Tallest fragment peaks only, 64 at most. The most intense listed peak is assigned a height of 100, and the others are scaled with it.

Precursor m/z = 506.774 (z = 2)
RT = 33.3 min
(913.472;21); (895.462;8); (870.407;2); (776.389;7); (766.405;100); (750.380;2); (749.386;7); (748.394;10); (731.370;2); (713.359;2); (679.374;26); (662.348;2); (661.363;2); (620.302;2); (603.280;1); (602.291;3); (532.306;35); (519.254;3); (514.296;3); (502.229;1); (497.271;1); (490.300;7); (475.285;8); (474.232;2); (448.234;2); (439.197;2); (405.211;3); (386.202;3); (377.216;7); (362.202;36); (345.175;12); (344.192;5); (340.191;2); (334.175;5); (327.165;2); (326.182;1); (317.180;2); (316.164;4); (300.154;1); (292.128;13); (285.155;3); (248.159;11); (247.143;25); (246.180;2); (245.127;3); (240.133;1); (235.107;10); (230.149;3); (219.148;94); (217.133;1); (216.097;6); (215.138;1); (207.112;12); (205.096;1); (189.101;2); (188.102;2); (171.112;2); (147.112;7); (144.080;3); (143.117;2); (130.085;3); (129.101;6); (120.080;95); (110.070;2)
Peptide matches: {"VFSFGINTK": "99%"}
Formula: C48H73N11O13; Calculated mass: 1011.5389 Da; Share of listed intensity explained: 90%; Backbone bonds with an ion: 8 of 8; Organism: Flavobacterium johnsoniae; Measured neutral mass: 1011.533 Da; Residues whose order the peaks leave open: none
Annotation: 120.08 [F immonium]; 129.10 [y1-18]; 130.09 [y1-17]; 143.12 [internal-GI-28]; 147.11 [y1]; 171.11 [internal-GI]; 188.10 [internal-NT-28]; 205.10 [internal-FG]; 207.11 [internal-FS-28]; 216.10 [internal-NT]; 219.15 [a2]; 230.15 [y2-18]; 235.11 [internal-FS]; 247.14 [b2]; 248.16 [y2]; 285.16 [internal-GIN]; 292.13 [internal-SFG]; 316.16 [b3-18]; 334.18 [b3]; 340.19 [y6^2]; 344.19 [y3-18]; 345.18 [y3-17]; 362.20 [y3]; 386.20 [internal-GINT]; 405.21 [internal-SFGI]; 439.20 [internal-FSFG]; 448.23 [y8-18^2]; 475.29 [y4]; 514.30 [y5-18]; 532.31 [y5]; 661.36 [y6-18]; 662.35 [y6-17]; 679.37 [y6]; 748.39 [y7-18]; 749.39 [y7-17]; 766.41 [y7]; 895.46 [y8-18]; 913.47 [y8]

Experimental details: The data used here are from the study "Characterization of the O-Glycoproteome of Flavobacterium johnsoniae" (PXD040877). The sample material stems from Flavobacterium johnsoniae UW101. Proteolytic enzyme: trypsin. MS used: Orbitrap Fusion Lumos.